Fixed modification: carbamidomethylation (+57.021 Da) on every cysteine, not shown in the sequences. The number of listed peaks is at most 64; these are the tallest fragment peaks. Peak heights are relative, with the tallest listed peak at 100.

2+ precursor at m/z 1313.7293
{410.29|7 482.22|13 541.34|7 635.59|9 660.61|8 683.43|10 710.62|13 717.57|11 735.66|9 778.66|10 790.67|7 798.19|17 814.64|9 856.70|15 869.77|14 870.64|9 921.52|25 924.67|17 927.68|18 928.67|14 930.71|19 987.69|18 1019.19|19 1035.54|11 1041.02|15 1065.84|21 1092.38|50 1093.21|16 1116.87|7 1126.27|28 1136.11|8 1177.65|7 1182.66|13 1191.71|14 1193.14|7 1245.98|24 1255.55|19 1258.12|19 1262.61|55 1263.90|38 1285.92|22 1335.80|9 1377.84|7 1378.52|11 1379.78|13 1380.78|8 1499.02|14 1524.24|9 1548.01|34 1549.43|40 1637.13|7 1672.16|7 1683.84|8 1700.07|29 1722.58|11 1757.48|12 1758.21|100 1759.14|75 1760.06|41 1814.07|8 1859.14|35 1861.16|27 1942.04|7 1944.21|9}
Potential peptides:
* DEISPIITPIGLDPTHPFPLLVNK - fairly high, 90%
Modifications: none; Chemical formula: C123H196N28O35; Theoretical neutral mass: 2625.4418 Da; Mass error: +0.9 ppm; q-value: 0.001; Residues whose order the peaks leave open: D1-E2, I3-I7, P9-I10, G11-L12, P14-H16, P17-F18, P19-K24
Interpreted peaks: y6 (683.43), b8 (869.77), b8 13C (870.64), y8 (927.68), y8 13C (928.67), y21-H2O^2+ (1126.27), y22^2+ (1191.71), y11 (1262.61), y12 (1377.84), y14 (1548.01), a16 (1672.16), b16 (1700.07), y16 (1758.21), y16 13C (1759.14), y17 (1859.14), b18 (1944.21)

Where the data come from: The sample was digested using trypsin. The instrument in this experiment was LTQ Orbitrap Velos. Low-resolution MS/MS; allow 0.5 m/z on fragment masses.